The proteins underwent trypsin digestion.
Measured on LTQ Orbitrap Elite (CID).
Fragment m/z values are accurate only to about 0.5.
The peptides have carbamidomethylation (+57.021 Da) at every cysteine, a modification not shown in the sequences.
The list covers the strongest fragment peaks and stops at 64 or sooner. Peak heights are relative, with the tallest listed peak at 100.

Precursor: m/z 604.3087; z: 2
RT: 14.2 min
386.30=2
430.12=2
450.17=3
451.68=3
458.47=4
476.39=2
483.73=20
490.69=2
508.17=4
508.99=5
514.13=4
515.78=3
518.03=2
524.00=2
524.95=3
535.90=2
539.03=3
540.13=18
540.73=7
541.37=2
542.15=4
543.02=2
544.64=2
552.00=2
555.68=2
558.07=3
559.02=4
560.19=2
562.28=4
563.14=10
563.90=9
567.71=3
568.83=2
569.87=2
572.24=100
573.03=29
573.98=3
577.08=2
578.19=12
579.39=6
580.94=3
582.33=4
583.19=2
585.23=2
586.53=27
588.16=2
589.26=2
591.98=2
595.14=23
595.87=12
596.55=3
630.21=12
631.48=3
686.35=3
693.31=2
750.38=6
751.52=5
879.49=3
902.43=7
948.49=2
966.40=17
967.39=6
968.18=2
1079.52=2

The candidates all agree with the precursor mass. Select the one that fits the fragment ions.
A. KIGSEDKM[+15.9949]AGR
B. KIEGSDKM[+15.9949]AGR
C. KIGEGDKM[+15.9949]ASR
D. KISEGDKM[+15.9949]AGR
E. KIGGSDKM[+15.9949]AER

D fits best.

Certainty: confident
Ion assignments: 595.14 = precursor-H2O++; 483.73 = y9++; 540.13 = y10++; 966.40 = y9; 578.19 = y5; 630.21 = b6; 750.38 = y7; 967.39 = y9 13C; 450.17 = y4; 879.49 = y8